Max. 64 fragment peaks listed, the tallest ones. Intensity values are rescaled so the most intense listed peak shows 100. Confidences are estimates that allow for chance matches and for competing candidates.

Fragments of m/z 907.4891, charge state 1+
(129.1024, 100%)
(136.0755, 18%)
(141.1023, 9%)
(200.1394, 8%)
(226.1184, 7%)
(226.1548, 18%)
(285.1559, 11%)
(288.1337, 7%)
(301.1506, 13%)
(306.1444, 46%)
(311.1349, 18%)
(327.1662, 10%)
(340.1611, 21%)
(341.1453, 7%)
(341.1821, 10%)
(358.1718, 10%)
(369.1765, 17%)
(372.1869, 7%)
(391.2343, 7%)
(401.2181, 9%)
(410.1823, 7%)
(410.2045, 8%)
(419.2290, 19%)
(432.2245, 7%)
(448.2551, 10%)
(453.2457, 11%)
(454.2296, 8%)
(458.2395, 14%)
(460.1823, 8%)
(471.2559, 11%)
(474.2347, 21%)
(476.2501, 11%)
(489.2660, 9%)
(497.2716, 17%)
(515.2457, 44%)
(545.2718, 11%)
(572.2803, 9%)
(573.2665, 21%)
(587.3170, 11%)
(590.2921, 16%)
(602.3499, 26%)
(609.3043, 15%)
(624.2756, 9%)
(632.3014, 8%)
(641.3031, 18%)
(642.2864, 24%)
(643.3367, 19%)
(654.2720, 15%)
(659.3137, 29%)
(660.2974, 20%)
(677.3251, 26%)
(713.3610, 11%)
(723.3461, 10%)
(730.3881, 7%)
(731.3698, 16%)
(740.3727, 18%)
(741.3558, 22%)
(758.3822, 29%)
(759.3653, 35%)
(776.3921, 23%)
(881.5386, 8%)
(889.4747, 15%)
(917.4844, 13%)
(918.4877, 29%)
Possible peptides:
1. SAFLGNSVL | secure, 99%
Modified residues: none
Molecular formula: C41H66N10O13
Calculated monoisotopic mass: 906.4811 Da
Error: +0.8 ppm
Cleavages seen: 6 of 8
From protein: Ankyrin repeat and KH domain-containing protein 1 (ANKHD1, Q8IWZ3)
Location: 2247-2255
Protein's organism: Homo sapiens
Measured neutral mass: 906.482 Da
Residues the ladder does not order: S1-F3
Annotation:
306.1444 → b3
759.3653 → b8-NH3
659.3137 → b7-H2O
758.3822 → b8-H2O
677.3251 → b7
602.3499 → y6
776.3921 → b8
573.2665 → b6-NH3
660.2974 → b7-NH3
419.2290 → b4
590.2921 → b6
889.4747 → parent-H2O
458.2395 → b5-H2O
301.1506 → internal-NSV
471.2559 → y5-H2O
476.2501 → b5
285.1559 → internal-LGN
358.1718 → internal-GNSV
448.2551 → a5
489.2660 → y5
401.2181 → b4-H2O
572.2803 → b6-H2O
391.2343 → a4
372.1869 → internal-LGNS
432.2245 → internal-FLGN

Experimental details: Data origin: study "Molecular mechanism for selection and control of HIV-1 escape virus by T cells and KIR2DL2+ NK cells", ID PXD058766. Species listed for the study: Homo sapiens and Human immunodeficiency virus 1. The sample: strain: CD4.221-C*12:02; material: B lymphoblastoid cells; treatment: HIV-1 NL4-3 PolV472A infection; genotype: virus Pol V472A mutant; time: 3 days post infection; extract: HLA class I peptides (W6/32 immunoprecipitation); fraction: even fraction pool. Note that the peptides were measured with no protease digestion. The instrument in this experiment was Q Exactive HF.